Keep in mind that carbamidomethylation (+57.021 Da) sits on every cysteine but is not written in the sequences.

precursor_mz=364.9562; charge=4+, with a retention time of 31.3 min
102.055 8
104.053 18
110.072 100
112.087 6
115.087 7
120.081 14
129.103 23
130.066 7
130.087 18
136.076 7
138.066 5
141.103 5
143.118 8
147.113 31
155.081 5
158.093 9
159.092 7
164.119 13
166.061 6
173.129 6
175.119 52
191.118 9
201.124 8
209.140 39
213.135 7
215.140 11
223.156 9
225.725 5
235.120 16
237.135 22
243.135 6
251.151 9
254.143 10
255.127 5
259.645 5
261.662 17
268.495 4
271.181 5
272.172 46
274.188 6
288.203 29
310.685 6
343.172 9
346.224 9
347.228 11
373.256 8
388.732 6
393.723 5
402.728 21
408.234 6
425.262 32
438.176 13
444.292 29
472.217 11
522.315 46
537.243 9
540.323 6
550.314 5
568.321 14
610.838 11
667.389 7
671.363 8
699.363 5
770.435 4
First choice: HVGGRLPSMPHIR
Chance of being right: 99%
Elemental formula: C63H105N23O15S; Mass error: +5.2 ppm; Share of listed intensity explained: 52%; Cleavages seen: 8 of 12; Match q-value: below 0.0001; From protein: 3-phosphoshikimate 1-carboxyvinyltransferase (aroA, A0ABY6IEF2); Position in protein: 211-223; Protein's organism: Streptomyces peucetius; Neutral mass: 1455.796 Da
Explained peaks:
175.119  y1
288.203  y2
425.262  y3
213.135  y3^2
522.315  y4
261.662  y4^2
610.838  y11^2
237.135  b2
254.143  b5^2
310.685  b6^2
402.728  b8^2
158.093  y1-NH3
408.234  y3-NH3
393.723  b8-H2O^2
209.140  a2
223.156  int. HI-CO
235.120  int. PH
251.151  int. HI
104.053  Imm-M
110.072  Imm-H
112.087  Imm-R-NH3

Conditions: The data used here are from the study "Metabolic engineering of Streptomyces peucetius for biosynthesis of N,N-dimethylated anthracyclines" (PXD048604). The origin of the sample is Streptomyces peucetius subsp. caesius. The digesting enzyme was trypsin. The fragmentation method was HCD, and the measurements were made on Q Exactive HF.